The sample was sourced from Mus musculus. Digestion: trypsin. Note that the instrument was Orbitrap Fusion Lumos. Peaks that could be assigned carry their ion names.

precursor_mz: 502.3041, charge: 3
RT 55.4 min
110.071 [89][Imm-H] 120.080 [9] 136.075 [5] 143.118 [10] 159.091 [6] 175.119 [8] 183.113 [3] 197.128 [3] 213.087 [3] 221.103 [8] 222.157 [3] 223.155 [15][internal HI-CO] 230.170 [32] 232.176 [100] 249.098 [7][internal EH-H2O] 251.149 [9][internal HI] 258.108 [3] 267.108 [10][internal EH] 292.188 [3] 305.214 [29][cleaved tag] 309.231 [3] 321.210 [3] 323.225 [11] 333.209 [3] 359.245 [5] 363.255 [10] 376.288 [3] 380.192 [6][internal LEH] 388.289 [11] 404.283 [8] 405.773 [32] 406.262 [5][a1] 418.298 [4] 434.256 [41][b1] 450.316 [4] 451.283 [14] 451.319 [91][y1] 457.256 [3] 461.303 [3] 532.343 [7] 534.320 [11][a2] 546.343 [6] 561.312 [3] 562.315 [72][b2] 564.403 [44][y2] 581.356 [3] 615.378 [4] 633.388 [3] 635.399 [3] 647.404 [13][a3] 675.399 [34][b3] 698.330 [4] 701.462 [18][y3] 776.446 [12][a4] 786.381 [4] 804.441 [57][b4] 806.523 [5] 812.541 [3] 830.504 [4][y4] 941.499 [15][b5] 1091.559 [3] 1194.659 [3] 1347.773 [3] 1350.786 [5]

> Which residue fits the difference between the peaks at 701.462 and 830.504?
Taking the difference yields 129.042, in agreement with glutamate (E), residue mass 129.043.

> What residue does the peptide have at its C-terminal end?
Lysine, symbol K.

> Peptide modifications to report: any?
Yes. To report: a TMTpro tag on the N-terminus and a TMTpro tag on K7.

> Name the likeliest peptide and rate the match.
1. [+304.2071]-EQLEHIK[+304.2071] (secure, 98%)